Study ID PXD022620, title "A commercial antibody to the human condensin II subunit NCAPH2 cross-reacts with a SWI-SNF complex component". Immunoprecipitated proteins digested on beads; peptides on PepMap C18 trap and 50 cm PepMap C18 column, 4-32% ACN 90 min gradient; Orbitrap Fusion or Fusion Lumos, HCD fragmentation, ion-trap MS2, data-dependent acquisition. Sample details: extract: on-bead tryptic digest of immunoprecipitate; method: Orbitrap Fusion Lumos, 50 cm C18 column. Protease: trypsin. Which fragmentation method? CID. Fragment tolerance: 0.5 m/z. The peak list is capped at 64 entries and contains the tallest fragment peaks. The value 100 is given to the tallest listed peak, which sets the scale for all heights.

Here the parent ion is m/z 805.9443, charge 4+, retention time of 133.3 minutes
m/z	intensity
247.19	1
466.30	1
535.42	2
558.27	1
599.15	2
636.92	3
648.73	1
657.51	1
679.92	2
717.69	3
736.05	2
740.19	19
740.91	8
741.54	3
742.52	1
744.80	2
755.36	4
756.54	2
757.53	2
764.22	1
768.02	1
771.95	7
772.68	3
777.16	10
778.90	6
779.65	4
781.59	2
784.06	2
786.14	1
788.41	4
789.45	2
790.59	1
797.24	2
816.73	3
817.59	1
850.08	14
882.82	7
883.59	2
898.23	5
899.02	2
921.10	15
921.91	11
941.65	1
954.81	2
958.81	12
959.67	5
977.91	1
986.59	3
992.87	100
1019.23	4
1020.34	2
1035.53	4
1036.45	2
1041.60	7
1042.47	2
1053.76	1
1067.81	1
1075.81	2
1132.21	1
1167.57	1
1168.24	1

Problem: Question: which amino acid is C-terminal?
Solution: K = lysine.

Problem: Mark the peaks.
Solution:
535.42	y9²⁺
636.92	y16³⁺
717.69	y18³⁺
741.54	y6
742.52	y6 M+1
755.36	y19³⁺
816.73	y21³⁺
882.82	y23³⁺
898.23	y15²⁺
921.10	y24³⁺
954.81	y16²⁺
958.81	b9 or y25³⁺
1041.60	y27³⁺
1075.81	y18²⁺

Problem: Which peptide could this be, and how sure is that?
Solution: VFTLDVVLALLELPEREVDNTLSLEHQK
Confidence in the match: 0.99